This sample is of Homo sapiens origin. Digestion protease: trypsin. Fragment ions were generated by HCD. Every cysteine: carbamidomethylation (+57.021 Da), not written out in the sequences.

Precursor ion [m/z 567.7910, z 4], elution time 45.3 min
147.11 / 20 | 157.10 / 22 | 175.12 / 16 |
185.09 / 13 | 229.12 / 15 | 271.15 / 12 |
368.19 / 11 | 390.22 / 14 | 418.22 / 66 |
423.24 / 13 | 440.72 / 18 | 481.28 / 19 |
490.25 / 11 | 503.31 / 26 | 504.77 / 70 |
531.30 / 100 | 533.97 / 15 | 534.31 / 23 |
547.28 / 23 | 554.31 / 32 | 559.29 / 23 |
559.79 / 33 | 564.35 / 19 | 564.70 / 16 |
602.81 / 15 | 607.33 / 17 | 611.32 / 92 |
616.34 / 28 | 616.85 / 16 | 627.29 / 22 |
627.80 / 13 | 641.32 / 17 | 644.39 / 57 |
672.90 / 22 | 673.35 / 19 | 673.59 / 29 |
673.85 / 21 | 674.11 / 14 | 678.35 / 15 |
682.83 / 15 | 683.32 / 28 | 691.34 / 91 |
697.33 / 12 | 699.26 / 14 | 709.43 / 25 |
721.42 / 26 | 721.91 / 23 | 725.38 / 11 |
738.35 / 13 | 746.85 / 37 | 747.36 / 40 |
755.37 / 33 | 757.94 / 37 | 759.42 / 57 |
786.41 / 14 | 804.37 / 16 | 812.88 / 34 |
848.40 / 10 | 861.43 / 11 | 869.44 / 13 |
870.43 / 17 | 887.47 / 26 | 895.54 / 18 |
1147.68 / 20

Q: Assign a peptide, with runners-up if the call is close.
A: RNFILDQCNVYNSGQRRK - 99%

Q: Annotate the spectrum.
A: 147.11: y1, 229.12: int LD, 271.15: b2, 390.22: a3, 418.22: b3, 423.24: y7 2+, 503.31: a4, 504.77: y8 2+, 531.30: b4, 554.31: y9 2+, 602.81: y10-NH3 2+, 611.32: y10 2+, 644.39: b5, 682.83: y11-NH3 2+, 691.34: y11 2+, 746.85: y12-NH3 2+, 747.36: y12-NH3 2+ isotope, 755.37: y12 2+, 759.42: b6, 804.37: b13-NH3 2+, 812.88: b13 2+, 887.47: b7

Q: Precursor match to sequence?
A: Referenced to the computed m/z of 567.7908, the error is +0.3 ppm.

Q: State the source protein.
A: Heterogeneous nuclear ribonucleoprotein U-like protein 2 (HNRNPUL2, Q1KMD3), residues 531 to 548.

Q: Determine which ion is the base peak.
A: The m/z 531.30 peak is b4, meaning the first 4 residues (RNFI), charge 1+.

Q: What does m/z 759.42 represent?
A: m/z 759.42 is labelled b6, which refers to the first 6 residues (RNFILD), charge 1+.